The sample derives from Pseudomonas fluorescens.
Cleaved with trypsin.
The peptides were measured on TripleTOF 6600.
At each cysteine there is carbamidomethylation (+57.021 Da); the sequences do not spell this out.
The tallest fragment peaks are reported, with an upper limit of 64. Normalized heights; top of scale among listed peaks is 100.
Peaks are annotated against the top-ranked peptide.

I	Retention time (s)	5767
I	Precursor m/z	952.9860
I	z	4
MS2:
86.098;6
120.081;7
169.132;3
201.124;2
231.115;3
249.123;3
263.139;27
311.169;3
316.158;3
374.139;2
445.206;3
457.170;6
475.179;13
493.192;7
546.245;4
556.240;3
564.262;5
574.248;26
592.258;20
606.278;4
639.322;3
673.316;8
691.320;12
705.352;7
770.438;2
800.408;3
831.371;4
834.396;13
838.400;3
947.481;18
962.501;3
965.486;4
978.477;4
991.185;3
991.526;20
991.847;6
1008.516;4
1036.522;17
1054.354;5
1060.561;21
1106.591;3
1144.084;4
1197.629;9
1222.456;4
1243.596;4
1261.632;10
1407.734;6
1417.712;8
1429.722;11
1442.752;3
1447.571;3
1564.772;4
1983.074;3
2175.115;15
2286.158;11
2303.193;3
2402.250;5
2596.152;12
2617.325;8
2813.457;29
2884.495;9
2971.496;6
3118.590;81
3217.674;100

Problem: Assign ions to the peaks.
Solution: {"imm. L/I": 86.098, "imm. F": 120.081, "internal-TV": 201.124, "a2": 249.123, "internal-PVN": 311.169, "b3-H2O": 374.139, "b4-H2O": 475.179, "b4": 493.192, "a5": 564.262, "b5-H2O": 574.248, "b5": 592.258, "y5": 606.278, "b6-H2O": 673.316, "b6": 691.320, "y6": 705.352, "y7": 834.396, "b7": 838.400, "y8": 947.481, "y27+++": 991.185, "b19++": 1008.516, "y9": 1060.561, "y10": 1197.629, "y12": 1417.712, "y26++": 1442.752, "y13": 1564.772, "y19": 2175.115, "y20-NH3": 2286.158, "y20": 2303.193, "y21": 2402.250, "y23": 2617.325, "y25": 2813.457, "y26": 2884.495, "y27": 2971.496, "y28": 3118.590, "y29": 3217.674}

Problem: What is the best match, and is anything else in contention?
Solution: EFDTVVFSAPVNTVQGPVKTQFGYHLLEVTSRQD
Match probability: 99%
Runners-up: nothing close